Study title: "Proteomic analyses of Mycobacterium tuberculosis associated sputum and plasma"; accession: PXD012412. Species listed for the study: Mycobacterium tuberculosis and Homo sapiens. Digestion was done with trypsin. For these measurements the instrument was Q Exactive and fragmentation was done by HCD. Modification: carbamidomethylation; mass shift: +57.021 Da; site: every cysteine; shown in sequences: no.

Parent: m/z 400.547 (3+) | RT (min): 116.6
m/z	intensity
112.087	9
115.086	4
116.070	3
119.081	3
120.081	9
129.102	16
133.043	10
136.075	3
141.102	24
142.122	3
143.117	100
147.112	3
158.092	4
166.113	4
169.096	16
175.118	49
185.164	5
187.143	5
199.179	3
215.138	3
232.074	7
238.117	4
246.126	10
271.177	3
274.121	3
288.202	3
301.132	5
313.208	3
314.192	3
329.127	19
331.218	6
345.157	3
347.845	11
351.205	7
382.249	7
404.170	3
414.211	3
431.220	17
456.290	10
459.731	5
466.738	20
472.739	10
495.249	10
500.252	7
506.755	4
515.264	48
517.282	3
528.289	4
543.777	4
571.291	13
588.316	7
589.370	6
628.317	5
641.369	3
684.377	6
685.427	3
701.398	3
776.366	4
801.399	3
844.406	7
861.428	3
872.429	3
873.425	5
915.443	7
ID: none found
Precursor neutral mass: 1198.619 Da